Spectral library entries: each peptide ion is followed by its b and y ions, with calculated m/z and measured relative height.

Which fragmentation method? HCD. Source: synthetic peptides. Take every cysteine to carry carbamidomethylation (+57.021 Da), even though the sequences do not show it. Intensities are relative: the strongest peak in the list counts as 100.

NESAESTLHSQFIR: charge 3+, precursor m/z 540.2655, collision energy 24
175.119 = 1 "y1"; 244.093 = 21 "b2"; 331.125 = 2 "b3"; 394.214 = 3 "y6(2+)"; 450.756 = 2 "y7(2+)"; 501.280 = 4 "y8(2+)";
544.796 = 17 "y9(2+)"; 609.317 = 16 "y10(2+)"; 644.836 = 26 "y11(2+)"; 650.362 = 4 "y5"; 688.352 = 100 "y12(2+)"; 752.873 = 5 "y13(2+)";
787.421 = 4 "y6"; 900.505 = 1 "y7"

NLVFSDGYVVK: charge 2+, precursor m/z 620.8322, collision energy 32
147.113 = 11 "y1"; 228.134 = 94 "b2"; 246.181 = 12 "y2"; 327.203 = 63 "b3"; 345.250 = 14 "y3"; 457.735 = 3 "y8(2+)";
508.313 = 3 "y4"; 565.334 = 23 "y5"; 680.361 = 8 "y6"; 767.393 = 30 "y7"; 914.462 = 100 "y8"; 1013.530 = 48 "y9"

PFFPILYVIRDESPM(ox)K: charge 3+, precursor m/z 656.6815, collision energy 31
147.113 = 6 "y1"; 245.128 = 100 "b2"; 294.148 = 2 "y2"; 391.201 = 15 "y3"; 392.197 = 24 "b3"; 478.233 = 7 "y4";
607.276 = 3 "y5"; 627.313 = 4 "y10(2+)"; 683.855 = 14 "y11(2+)"; 740.397 = 8 "y12(2+)"; 788.924 = 91 "y13(2+)"; 789.422 = 67 "b13(2+)";
862.458 = 49 "y14(2+)"; 878.404 = 4 "y7"; 935.992 = 13 "y15(2+)"; 991.488 = 7 "y8"; 1090.556 = 7 "y9"; 1253.620 = 9 "y10";
1366.703 = 7 "y11"

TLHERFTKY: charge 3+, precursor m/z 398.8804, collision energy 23
182.081 = 5 "y1"; 215.139 = 9 "b2"; 352.198 = 2 "b3"; 422.222 = 7 "y6(2+)"; 490.751 = 100 "y7(2+)"; 507.280 = 6 "b8(2+)";
547.293 = 11 "y8(2+)"; 843.436 = 1 "y6"

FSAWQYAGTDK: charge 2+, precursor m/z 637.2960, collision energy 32
147.113 = 8 "y1"; 235.108 = 41 "b2"; 262.140 = 14 "y2"; 306.145 = 11 "b3"; 363.187 = 9 "y3"; 420.209 = 44 "y4";
484.727 = 12 "y8(2+)"; 491.246 = 52 "y5"; 492.224 = 10 "b4"; 620.283 = 5 "b5"; 654.309 = 100 "y6"; 782.368 = 77 "y7";
968.447 = 82 "y8"; 1039.484 = 66 "y9"; 1126.516 = 39 "y10"

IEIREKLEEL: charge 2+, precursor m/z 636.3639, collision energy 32
132.102 = 33 "y1"; 243.134 = 100 "b2"; 385.232 = 6 "b6(2+)"; 441.774 = 14 "b7(2+)"; 458.759 = 6 "y7(2+)"; 506.295 = 37 "b8(2+)";
512.319 = 7 "b4"; 515.301 = 28 "y8(2+)"; 570.817 = 39 "b9(2+)"; 579.822 = 40 "y9(2+)"; 641.362 = 11 "b5"; 769.457 = 56 "b6";
882.541 = 32 "b7"; 916.510 = 11 "y7"; 1011.583 = 51 "b8"; 1029.594 = 19 "y8"; 1140.626 = 16 "b9"; 1158.636 = 18 "y9"

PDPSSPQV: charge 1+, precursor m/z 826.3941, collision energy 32
213.087 = 18 "b2"; 246.145 = 8 "y2"; 310.140 = 5 "b3"; 343.198 = 100 "y3"; 397.172 = 5 "b4"; 430.230 = 18 "y4";
484.204 = 17 "b5"; 581.257 = 3 "b6"; 614.314 = 37 "y6"; 709.315 = 4 "b7"; 729.341 = 2 "y7"

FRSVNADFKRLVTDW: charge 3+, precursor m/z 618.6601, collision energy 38
205.097 = 91 "y1"; 302.664 = 6 "b5(2+)"; 304.177 = 13 "b2"; 320.124 = 30 "y2"; 338.182 = 4 "b6(2+)"; 391.209 = 8 "b3";
490.277 = 16 "b4"; 532.798 = 5 "y8(2+)"; 590.311 = 4 "y9(2+)"; 604.320 = 21 "b5"; 611.328 = 35 "b10(2+)"; 667.870 = 12 "b11(2+)";
675.357 = 10 "b6"; 717.404 = 8 "b12(2+)"; 790.384 = 100 "b7"; 825.442 = 64 "b14(2+)"; 917.520 = 6 "y7"; 937.453 = 10 "b8";
1064.589 = 5 "y8"; 1179.616 = 5 "y9"

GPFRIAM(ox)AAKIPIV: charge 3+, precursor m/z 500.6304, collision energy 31
118.086 = 70 "y1"; 155.081 = 24 "b2"; 231.170 = 8 "y2"; 321.690 = 9 "b6(2+)"; 328.223 = 45 "y3"; 395.207 = 19 "b7(2+)";
430.726 = 15 "b8(2+)"; 458.251 = 12 "b4"; 466.245 = 10 "b9(2+)"; 530.292 = 26 "b10(2+)"; 569.402 = 6 "y5"; 571.335 = 10 "b5";
586.834 = 100 "b11(2+)"; 635.360 = 69 "b12(2+)"; 642.372 = 23 "b6"; 673.405 = 16 "y12(2+)"; 691.902 = 15 "b13(2+)"; 789.408 = 7 "b7";
860.445 = 11 "b8"; 931.482 = 61 "b9"; 1059.577 = 9 "b10"; 1172.661 = 10 "b11"

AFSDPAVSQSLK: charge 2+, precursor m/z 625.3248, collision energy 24
147.113 = 6 "y1"; 219.113 = 42 "b2"; 260.197 = 1 "y2"; 306.145 = 11 "b3"; 347.229 = 4 "y3"; 415.243 = 29 "y8(2+)";
421.172 = 32 "b4"; 472.756 = 2 "y9(2+)"; 475.287 = 3 "y4"; 516.272 = 5 "y10(2+)"; 518.225 = 1 "b5"; 562.320 = 14 "y5";
589.262 = 2 "b6"; 589.806 = 8 "y11(2+)"; 661.388 = 7 "y6"; 688.330 = 6 "b7"; 732.425 = 6 "y7"; 829.478 = 100 "y8";
903.421 = 1 "b9"; 944.505 = 14 "y9"; 990.453 = 1 "b10"; 1031.537 = 50 "y10"; 1103.537 = 1 "b11"

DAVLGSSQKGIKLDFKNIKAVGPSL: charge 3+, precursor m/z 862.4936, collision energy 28
187.071 = 40 "b2"; 286.140 = 100 "b3"; 316.187 = 33 "y3"; 373.208 = 33 "y4"; 399.224 = 7 "b4"; 472.277 = 13 "y5";
543.314 = 7 "y6"; 587.353 = 13 "y11(2+)"; 671.409 = 20 "y7"; 706.891 = 20 "b14(2+)"; 844.473 = 20 "b16(2+)"; 850.509 = 20 "y16(2+)";
898.536 = 20 "y9"; 1022.083 = 13 "b19(2+)"; 1056.568 = 13 "b11"; 1057.602 = 20 "b20(2+)"; 1065.618 = 13 "y20(2+)"; 1094.128 = 87 "y21(2+)";
1107.136 = 27 "b21(2+)"; 1135.647 = 20 "b22(2+)"; 1150.670 = 60 "y22(2+)"; 1173.699 = 7 "y11"